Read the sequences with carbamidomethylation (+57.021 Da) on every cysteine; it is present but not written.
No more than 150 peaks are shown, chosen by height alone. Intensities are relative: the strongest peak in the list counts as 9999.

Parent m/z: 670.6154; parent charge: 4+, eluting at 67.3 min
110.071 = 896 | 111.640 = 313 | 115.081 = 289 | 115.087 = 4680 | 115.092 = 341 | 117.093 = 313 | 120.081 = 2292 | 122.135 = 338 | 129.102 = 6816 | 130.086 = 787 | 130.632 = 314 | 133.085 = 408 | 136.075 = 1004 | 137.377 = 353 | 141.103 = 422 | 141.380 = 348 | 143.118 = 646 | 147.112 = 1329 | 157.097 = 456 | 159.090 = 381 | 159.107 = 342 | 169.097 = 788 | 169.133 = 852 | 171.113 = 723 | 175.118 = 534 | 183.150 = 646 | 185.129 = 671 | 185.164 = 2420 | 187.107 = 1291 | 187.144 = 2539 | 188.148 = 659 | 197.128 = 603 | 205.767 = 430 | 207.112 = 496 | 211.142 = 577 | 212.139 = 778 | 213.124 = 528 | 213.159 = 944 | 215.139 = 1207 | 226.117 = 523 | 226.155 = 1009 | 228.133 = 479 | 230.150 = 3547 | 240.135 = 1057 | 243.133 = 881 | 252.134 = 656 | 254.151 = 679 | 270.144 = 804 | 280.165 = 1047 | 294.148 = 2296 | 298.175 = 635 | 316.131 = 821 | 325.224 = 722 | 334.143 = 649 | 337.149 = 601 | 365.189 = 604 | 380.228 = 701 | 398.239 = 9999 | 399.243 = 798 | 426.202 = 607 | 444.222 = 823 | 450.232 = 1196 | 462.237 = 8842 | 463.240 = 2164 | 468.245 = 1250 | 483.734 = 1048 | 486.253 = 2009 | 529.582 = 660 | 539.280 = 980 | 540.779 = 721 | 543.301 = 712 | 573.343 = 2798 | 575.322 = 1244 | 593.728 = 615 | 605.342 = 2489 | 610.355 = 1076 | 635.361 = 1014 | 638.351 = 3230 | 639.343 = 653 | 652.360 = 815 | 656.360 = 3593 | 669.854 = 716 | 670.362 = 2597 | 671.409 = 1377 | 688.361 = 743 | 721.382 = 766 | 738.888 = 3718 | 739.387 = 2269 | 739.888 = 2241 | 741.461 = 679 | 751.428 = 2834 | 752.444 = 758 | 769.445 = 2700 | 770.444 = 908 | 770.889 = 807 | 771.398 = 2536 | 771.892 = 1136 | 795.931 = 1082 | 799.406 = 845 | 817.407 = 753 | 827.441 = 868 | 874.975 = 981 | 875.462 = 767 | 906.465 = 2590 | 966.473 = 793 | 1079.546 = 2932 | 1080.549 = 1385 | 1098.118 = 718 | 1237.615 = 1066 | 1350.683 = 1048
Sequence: EDKIAVLVGTITDDLRVHEIPAM[+15.9949]K
Assignment confidence: firm
Modifications: oxidation on M23
Formula: C117H199N31O38S
Intensity explained: 51%
Backbone bonds with an ion: 12 of 23
Measured neutral mass: 2678.432 Da
Residues the ladder does not order: E1-I4, A5-V6, G9-T10, T12-D14, L15-E19
Annotation: 110.071 is H immonium | 129.102 is y1-H2O | 130.086 is y1-NH3 | 147.112 is y1 | 230.150 is y2-CH4SO | 270.144 is b5-H2O(2+) | 294.148 is y2 | 316.131 is internal PAM[+15.9949] | 365.189 is y3 | 398.239 is y4-CH4SO | 399.243 is y4-CH4SO iso1 | 462.237 is y4 | 463.240 is y4 iso1 | 468.245 is b4-H2O | 486.253 is b4 | 539.280 is b5-H2O | 573.343 is y10-CH4SO(2+) | 575.322 is y5 | 605.342 is y10(2+) | 638.351 is b6-H2O | 656.360 is b6 | 738.888 is y13-CH4SO(2+) | 739.387 is y13-CH4SO(2+) iso1 | 739.888 is y13-CH4SO(2+) iso2 | 751.428 is b7-H2O | 769.445 is b7 | 770.444 is b7 iso1 | 770.889 is y13(2+) | 827.441 is y14(2+) | 906.465 is y16(2+)

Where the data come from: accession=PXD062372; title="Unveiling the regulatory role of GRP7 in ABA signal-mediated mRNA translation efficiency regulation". The sample comes from Arabidopsis thaliana. Anti-FLAG immunoprecipitation from three-day-old seedlings; elution in SDS buffer, Coomassie gel, in-gel DTT reduction, iodoacetamide alkylation, trypsin digestion, acetonitrile peptide extraction; nanoLC-MS/MS on Q Exactive. Experimental condition: material: seedlings, 3 days old; strain: Col-0; genotype: pACTIN2::FLAG-eL18y transgenic; extract: anti-FLAG immunoprecipitate; method: in-gel digest, nanoLC-MS/MS Q Exactive. The enzyme used for digestion was trypsin. Note that fragmentation was by HCD.